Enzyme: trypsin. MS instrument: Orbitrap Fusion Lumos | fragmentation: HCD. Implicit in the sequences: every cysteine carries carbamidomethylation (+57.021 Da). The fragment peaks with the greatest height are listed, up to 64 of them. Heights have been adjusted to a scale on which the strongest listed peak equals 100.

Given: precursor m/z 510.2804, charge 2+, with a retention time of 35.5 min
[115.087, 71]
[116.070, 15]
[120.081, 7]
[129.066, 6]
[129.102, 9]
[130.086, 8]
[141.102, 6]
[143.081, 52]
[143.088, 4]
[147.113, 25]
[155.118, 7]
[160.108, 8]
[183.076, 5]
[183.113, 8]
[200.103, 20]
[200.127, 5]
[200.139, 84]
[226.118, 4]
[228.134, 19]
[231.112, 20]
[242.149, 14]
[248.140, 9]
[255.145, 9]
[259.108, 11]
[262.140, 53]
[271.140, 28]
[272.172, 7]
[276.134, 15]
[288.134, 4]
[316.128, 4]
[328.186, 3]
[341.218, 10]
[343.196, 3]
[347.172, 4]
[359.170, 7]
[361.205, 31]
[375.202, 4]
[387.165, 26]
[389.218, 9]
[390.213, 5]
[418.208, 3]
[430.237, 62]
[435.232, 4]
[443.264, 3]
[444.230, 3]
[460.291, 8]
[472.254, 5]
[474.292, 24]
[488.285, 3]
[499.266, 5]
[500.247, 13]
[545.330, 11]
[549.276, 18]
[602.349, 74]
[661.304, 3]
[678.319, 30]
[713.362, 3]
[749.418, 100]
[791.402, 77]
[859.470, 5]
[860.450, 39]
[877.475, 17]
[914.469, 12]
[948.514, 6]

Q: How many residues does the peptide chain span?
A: Length: 10 residues.

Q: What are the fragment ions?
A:
749.42  y7
602.35  y6
115.09  a2
430.24  y8-H2O++
262.14  y2
143.08  b2
860.45  y8-NH3
361.21  y3
271.14  b3
147.11  y1
474.29  y4
200.10  int AQ
877.48  y8
276.13  int QF
242.15  int GAL
545.33  y5
341.22  int GALV
129.10  y1-H2O
389.22  int FGAL
248.14  int QF-CO
130.09  y1-NH3
120.08  immonium F
129.07  int GA
948.51  y9
390.21  a4
859.47  y8-H2O
347.17  int AQF
328.19  int LVD
418.21  b4
343.20  y3-H2O

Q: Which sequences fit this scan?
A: AAQFGALVDK
Conf.: 99%

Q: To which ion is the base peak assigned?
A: m/z 749.418 is labelled y7, which refers to the last 7 residues (FGALVDK), charge 1+.